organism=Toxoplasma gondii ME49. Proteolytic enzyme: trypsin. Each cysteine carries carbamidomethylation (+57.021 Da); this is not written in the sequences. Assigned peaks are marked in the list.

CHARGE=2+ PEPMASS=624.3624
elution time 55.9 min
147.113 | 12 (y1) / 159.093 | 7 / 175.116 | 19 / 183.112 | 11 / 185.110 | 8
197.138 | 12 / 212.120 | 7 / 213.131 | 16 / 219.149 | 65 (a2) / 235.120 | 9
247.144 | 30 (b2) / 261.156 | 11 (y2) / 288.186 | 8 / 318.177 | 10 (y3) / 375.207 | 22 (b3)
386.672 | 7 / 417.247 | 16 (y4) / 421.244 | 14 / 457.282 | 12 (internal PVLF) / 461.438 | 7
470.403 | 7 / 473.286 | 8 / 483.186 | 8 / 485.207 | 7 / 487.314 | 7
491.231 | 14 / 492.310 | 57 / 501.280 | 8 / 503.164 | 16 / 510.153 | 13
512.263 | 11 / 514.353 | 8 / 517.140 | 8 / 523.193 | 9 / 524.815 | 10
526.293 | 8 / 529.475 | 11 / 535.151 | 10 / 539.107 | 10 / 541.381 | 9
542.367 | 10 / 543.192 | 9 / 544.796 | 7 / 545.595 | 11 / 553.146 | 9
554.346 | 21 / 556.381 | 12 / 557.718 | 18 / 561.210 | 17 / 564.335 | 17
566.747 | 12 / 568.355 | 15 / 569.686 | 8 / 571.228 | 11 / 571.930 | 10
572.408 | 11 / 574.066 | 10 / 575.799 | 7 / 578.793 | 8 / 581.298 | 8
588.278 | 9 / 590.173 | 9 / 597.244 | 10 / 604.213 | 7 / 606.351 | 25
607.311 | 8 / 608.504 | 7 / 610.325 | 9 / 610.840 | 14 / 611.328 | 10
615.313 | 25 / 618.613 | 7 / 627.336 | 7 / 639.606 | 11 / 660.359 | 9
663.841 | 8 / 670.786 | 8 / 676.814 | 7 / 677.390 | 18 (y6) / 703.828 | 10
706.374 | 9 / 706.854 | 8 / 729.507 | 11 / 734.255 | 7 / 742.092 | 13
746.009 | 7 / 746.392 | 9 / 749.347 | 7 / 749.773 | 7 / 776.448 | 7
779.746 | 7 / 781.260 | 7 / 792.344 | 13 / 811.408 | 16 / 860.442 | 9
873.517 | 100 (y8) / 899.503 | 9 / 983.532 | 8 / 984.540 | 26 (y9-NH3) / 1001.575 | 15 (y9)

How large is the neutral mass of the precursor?
Evaluating 2 × (m/z − 1.00728) gives 1246.710 Da.

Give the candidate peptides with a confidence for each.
{"FVQPVLFVGNK": "confident, 99%"}

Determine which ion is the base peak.
The ion observed at m/z 873.517 is y8. It represents the last 8 residues (PVLFVGNK), charge 1+.

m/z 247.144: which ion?
You are looking at b2 at m/z 247.144, which corresponds to the first 2 residues (FV), charge 1+.

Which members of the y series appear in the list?
y1, y2, y3, y4, y6, y8 and y9.